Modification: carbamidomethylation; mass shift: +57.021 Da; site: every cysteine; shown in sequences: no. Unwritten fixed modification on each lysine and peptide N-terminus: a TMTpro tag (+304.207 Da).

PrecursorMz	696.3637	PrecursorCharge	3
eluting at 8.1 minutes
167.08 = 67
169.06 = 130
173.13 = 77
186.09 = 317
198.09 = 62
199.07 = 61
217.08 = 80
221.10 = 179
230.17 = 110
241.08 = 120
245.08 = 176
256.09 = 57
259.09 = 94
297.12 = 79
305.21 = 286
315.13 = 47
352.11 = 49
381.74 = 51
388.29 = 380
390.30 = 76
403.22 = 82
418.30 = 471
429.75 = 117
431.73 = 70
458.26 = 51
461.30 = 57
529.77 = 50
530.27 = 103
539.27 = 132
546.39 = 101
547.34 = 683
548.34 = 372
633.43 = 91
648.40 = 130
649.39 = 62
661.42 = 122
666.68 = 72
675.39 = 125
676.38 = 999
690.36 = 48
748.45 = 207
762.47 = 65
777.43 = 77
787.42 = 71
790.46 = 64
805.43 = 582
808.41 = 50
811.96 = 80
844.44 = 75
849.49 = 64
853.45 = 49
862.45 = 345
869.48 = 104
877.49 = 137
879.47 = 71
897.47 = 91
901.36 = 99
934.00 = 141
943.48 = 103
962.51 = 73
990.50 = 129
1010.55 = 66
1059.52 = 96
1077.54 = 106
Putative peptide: LEEEGQSLKDEMA
Match confidence: 0.99
Elemental formula: C76[13C]14H149N17[15N]4O32S
Theoretical neutral mass: 2086.0749 Da
Explained intensity: 73%
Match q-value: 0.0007
Protein: Glial fibrillary acidic protein (GFAP, P14136)
Taxon: Homo sapiens
Observed mass: 2086.069 Da
Cleavage: one end was not made by the enzyme
Order not shown by the fragments: M12-A13
Matched peaks: {"b3": 676.38, "b2": 547.34, "b4": 805.43, "b1": 418.30, "internal KD": 548.34, "b5": 862.45, "internal GQ": 186.09, "tag ion": 305.21, "internal SLKD": 748.45, "y2": 221.10, "internal DE": 245.08, "b11^2": 934.00, "a3": 648.40, "b6": 990.50, "internal LKD": 661.42, "internal EE-H2O": 241.08, "b7": 1077.54, "b10^2": 869.48, "internal LK": 546.39, "b7-H2O": 1059.52, "internal EE": 259.09, "internal SLK": 633.43, "y5": 897.47, "internal DE-CO": 217.08, "b9^2": 811.96, "internal EGQ-H2O": 297.12, "a4": 777.43, "a1": 390.30, "b5-H2O": 844.44, "a6": 962.51, "b4-H2O": 787.42, "y6": 1010.55, "internal LKDE": 790.46, "internal KDEM": 808.41, "parent-H2O^3": 690.36, "internal EGQ": 315.13}

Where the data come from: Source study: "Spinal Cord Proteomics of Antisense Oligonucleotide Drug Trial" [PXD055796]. organism=Homo sapiens. Sample details: run type: fraction series; material: spinal cord tissue; extract: high-pH reversed-phase peptide fraction; fraction: 43. Enzyme used for proteolysis: trypsin. The fragmentation method was HCD, and the measurements were made on Orbitrap Astral.